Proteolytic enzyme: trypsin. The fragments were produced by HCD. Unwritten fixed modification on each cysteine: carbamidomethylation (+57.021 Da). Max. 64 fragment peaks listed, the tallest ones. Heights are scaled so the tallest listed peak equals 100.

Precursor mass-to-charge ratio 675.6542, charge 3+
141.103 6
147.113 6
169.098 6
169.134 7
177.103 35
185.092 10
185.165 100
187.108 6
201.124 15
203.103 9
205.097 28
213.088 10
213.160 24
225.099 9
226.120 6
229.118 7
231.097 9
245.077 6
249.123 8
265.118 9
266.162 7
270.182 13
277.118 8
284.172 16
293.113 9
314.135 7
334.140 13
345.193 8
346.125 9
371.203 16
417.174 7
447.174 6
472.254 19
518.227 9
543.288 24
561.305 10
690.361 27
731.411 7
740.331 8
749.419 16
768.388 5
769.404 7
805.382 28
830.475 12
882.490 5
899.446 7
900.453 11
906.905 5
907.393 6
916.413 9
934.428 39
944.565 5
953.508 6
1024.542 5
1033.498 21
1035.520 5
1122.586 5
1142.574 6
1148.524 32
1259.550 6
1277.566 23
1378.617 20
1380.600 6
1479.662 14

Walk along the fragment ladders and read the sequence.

With a charge of 3+, the precursor at m/z 675.6542 amounts to 2023.941 Da as a neutral molecule.

The y series goes from the C-terminus, and its starting value is water plus a proton (19.018):
y1 147.113: +128.095 = K
y2 284.172: +137.059 = H
y3 371.203: +87.031 = S
y4 472.254: +101.051 = T
y5 543.288: +71.034 = A
y6 690.361: +147.073 = F
y7 805.382: +115.021 = D
y8 934.428: +129.046 = E
y9 1033.498: +99.070 = V
y10 1148.524: +115.026 = D
y11 1277.566: +129.042 = E
y12 1378.617: +101.051 = T
y13 1479.662: +101.045 = T
Difference between MH+ and the last y ion: 545.29 = a gap, left open

b series, N-terminal residue first, counted from a proton (1.007):
b2 213.160: +212.153 = a gap consistent with L/I + V
b3 270.182: +57.022 = G

The complement of y 1479.662 lies 276.11 from b 270.182: a gap consistent with E + F

Putting the steps together: [212.153]G[276.11]TTEDVEDFATSHK. This is not a full sequence.

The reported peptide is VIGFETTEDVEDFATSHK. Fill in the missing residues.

Gap 212.153 -> VI (212.152)
Gap 276.11 -> FE (276.111)
Calculated mass 2023.937 Da; observed 2023.941 Da.

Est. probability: 99%
Explained peaks:
147.113: y1
284.172: y2
371.203: y3
472.254: y4
543.288: y5
690.361: y6
805.382: y7
934.428: y8
1033.498: y9
1148.524: y10
1277.566: y11
1378.617: y12
1479.662: y13
740.331: y13^2
906.905: y16^2
213.160: b2
270.182: b3
266.162: y2-H2O
177.103: y3-H2O^2
916.413: y8-H2O
1259.550: y11-H2O
185.165: a2
185.092: TT-H2O internal
201.124: VE-CO internal
203.103: TT internal
205.097: GF internal
213.088: ET-H2O internal
225.099: SH internal
229.118: VE internal
231.097: ET internal
245.077: ED internal
249.123: FE-CO internal
277.118: FE internal
334.140: GFE internal
346.125: TED internal
447.174: TTED internal